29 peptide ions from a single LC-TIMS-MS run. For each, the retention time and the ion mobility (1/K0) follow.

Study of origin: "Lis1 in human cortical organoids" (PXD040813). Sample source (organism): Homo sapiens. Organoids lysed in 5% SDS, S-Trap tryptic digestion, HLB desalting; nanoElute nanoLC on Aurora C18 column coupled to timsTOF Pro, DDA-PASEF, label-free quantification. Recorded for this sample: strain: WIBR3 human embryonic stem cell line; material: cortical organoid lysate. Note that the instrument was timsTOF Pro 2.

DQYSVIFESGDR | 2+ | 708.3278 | 49.7 min | 0.930
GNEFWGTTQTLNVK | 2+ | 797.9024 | 51.8 min | 1.012
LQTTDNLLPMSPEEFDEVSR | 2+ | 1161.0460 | 70.6 min | 1.186
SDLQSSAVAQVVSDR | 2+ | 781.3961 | 43.3 min | 1.006
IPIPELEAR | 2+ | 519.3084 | 49.0 min | 0.845
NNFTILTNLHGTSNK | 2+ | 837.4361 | 42.3 min | 1.074
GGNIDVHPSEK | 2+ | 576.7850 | 8.1 min | 0.868
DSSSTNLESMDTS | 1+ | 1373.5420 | 34.9 min | 1.523
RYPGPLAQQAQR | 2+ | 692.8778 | 16.2 min | 0.928
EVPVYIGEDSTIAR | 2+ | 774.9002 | 49.2 min | 0.997
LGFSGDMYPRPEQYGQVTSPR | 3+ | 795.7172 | 51.6 min | 0.897
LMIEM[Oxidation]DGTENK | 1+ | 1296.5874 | 22.8 min | 1.530
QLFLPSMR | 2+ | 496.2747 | 51.0 min | 0.804
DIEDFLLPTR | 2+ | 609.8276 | 70.5 min | 0.885
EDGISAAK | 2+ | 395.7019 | 5.4 min | 0.709
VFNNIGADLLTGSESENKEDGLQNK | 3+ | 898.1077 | 56.3 min | 0.953
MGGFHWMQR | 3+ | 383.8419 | 37.9 min | 0.717
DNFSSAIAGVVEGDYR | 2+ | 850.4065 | 69.5 min | 1.021
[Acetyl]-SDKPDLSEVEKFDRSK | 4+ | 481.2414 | 39.2 min | 0.719
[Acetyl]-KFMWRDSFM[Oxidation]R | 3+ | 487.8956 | 22.0 min | 0.791
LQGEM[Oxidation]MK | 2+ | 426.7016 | 6.1 min | 0.732
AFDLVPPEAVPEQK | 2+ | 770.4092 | 56.6 min | 0.976
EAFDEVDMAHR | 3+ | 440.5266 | 29.4 min | 0.707
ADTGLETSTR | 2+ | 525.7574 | 9.7 min | 0.824
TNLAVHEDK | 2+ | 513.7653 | 6.2 min | 0.834
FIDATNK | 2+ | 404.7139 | 14.9 min | 0.727
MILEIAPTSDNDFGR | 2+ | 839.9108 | 59.9 min | 1.019
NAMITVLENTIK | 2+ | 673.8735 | 65.2 min | 0.934
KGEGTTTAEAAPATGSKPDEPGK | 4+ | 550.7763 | 10.3 min | 0.871